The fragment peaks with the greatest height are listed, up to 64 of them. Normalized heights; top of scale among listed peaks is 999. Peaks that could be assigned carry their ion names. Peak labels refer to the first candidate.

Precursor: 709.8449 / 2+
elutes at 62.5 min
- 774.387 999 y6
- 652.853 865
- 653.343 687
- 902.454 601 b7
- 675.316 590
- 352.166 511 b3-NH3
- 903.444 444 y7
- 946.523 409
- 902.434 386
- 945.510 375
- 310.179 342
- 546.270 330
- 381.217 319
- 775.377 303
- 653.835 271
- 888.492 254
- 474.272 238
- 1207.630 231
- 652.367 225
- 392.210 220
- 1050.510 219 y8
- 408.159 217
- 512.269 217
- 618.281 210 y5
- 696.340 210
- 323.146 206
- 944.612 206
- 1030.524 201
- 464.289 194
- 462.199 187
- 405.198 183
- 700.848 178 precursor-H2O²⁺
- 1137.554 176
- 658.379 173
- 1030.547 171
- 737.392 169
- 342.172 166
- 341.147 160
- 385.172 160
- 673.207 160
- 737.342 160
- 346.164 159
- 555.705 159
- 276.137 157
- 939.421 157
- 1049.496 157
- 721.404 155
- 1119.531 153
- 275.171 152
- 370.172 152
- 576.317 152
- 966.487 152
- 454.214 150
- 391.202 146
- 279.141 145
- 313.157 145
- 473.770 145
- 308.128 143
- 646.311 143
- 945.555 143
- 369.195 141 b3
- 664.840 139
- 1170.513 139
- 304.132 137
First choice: DRPFERTITM[Oxidation]H
Reliability: 0.90
Modified residues: oxidation on M10; Formula: C60H95N19O19S; Monoisotopic mass: 1417.6772 Da; Precursor mass error: -1.4 ppm; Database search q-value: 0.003; Protein match: Syntenin-1 (SDCBP, O00560); Position in protein: 192-202; Organism: Homo sapiens; Measured neutral mass: 1417.675 Da; Residues the ladder does not order: D1-P3, I8-H11

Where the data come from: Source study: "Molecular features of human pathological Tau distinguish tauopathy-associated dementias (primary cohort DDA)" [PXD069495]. In terms of species, the sample is from Homo sapiens. Experimental condition: material: cerebral cortex; clinical group: Alzheimer disease; extract: sarkosyl-insoluble fraction. Proteins were cut into peptides with trypsin. The experiment used timsTOF Pro as its mass spectrometer.